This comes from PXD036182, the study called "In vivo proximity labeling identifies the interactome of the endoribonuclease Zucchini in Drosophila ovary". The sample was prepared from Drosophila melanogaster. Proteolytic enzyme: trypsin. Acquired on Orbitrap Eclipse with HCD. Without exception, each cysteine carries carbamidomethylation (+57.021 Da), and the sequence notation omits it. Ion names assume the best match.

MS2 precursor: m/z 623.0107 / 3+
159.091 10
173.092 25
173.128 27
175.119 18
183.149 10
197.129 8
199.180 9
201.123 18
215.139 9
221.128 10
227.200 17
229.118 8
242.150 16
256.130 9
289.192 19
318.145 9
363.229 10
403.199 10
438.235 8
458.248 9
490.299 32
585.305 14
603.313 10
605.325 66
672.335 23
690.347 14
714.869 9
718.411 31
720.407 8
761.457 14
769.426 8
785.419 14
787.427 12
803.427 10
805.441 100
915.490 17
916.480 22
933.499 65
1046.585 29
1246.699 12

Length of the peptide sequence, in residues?
A total of 17 residues.

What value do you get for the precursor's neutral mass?
The m/z less the proton mass (1.00728), all multiplied by 3, is 1866.010 Da.

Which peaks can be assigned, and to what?
805.441: y7
605.325: y5
933.499: y8
490.299: y4
718.411: y6
1046.585: y9
173.128: int. SI-CO
173.092: b2
916.480: y8-NH3
201.123: int. SI
175.119: y1
915.490: y8-H2O
242.150: int. LQ
690.347: b7-H2O
1246.699: y11
787.427: y7-H2O
403.199: b4-H2O
803.427: b8-H2O
603.313: b6-H2O
256.130: b3-H2O
215.139: int. TL
458.248: y8-H2O++
197.129: int. TL-H2O
229.118: int. LD

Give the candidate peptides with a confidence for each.
  TATFSISILQSLDTTLR [0.99]